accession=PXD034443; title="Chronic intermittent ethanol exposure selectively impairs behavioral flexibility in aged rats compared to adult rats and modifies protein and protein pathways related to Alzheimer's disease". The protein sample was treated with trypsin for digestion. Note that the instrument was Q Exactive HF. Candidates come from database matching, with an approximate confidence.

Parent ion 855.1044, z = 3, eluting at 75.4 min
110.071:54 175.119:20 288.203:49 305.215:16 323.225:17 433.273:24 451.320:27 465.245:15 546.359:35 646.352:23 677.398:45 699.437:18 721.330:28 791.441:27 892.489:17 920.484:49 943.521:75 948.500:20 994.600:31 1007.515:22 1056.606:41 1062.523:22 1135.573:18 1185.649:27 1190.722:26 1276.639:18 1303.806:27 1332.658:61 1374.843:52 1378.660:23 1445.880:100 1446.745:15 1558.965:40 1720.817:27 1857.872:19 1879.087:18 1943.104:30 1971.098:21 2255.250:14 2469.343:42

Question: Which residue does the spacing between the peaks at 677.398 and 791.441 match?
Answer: For a gap of 114.043, the match is asparagine (N), with residue mass 114.043.

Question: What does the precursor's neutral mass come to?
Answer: Applying (m/z − 1.00728) × 3 yields 2562.291 Da.

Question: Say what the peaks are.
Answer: 175.12 is y(1) | 305.22 is intact tag | 433.27 is b(1) | 546.36 is b(2) | 646.35 is y(6) | 677.40 is b(3) | 791.44 is b(4) | 892.49 is a(5) | 920.48 is b(5) | 943.52 is y(9) | 1007.52 is b(6) | 1056.61 is y(10) | 1135.57 is b(7) | 1185.65 is y(11) | 1378.66 is b(9)

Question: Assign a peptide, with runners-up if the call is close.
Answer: (tmtpro)-QLMNQ(deam)SQNEELSPIAAVETR
Confidence: 95%
Other candidates: (tmtpro)-QLMN(deam)QSQNEELSPIAAVETR (5%)

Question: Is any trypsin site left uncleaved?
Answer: Count: 0.